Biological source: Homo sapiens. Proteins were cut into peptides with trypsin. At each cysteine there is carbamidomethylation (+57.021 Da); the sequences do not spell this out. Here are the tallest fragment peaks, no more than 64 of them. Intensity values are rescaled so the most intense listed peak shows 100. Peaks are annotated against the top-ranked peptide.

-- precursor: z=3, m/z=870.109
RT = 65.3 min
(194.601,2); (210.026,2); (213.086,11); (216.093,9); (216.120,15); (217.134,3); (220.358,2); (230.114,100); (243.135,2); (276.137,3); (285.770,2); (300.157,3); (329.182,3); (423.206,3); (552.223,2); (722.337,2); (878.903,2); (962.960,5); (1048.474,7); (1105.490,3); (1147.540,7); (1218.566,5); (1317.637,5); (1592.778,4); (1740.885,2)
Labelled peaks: y2 (230.11), y2-NH3 (213.09), b11 (1218.57), b17 2+ (962.96), b12 (1317.64), b14 (1592.78), b10 (1105.49), y3 (329.18)
Candidates, best first:
1. GLPFGCSKEEIVQFFQGLEIVPN (highly likely, 90%)
Elemental formula: C120H182N28O35S; Monoisotopic mass: 2607.3043 Da; Bond coverage: 7 of 22; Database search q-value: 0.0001; Protein match: Heterogeneous nuclear ribonucleoprotein H3 (HNRNPH3, P31942); Residues: 22-44; Observed mass: 2607.305 Da; Residues the ladder does not order: G1-E10, Q13-F14, F15-G17, L18-I20, P22-N23